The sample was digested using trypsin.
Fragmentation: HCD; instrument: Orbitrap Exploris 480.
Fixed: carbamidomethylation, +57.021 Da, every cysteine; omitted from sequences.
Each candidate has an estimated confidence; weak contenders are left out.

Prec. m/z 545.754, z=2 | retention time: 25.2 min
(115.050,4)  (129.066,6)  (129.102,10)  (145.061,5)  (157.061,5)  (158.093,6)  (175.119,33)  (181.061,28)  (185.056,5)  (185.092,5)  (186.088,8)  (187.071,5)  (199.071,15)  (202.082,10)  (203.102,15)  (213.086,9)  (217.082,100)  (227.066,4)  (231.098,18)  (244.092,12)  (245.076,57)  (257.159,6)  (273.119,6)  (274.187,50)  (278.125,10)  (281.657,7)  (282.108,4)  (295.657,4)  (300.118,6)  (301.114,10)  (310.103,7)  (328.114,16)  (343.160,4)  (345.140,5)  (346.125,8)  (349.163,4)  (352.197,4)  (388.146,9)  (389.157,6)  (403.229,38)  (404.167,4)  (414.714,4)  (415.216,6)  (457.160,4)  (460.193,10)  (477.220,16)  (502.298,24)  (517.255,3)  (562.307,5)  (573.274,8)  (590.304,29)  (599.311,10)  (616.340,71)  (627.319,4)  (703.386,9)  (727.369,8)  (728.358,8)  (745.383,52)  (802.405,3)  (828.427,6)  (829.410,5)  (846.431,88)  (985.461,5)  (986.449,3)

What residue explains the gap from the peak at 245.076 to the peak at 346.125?
A difference of 101.049 is observed; it matches threonine (T), residue mass 101.048.

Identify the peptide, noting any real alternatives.
DETENVEVR, probability 99%

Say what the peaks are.
y1-NH3 158.093 | y1 175.119 | int ET-CO 203.102 | int ET-H2O 213.086 | a2 217.082 | b2-H2O 227.066 | int ET 231.098 | int EN 244.092 | b2 245.076 | y2-NH3 257.159 | y2 274.187 | b3-H2O 328.114 | int ENV 343.160 | int TEN 345.140 | b3 346.125 | y3 403.229 | y7-H2O^2+ 414.714 | b4-H2O 457.160 | y4 502.298 | y5-NH3 599.311 | y5 616.340 | y6-H2O 727.369 | y6-NH3 728.358 | y6 745.383 | y7-H2O 828.427 | y7-NH3 829.410 | y7 846.431

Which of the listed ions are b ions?
b2 and b3.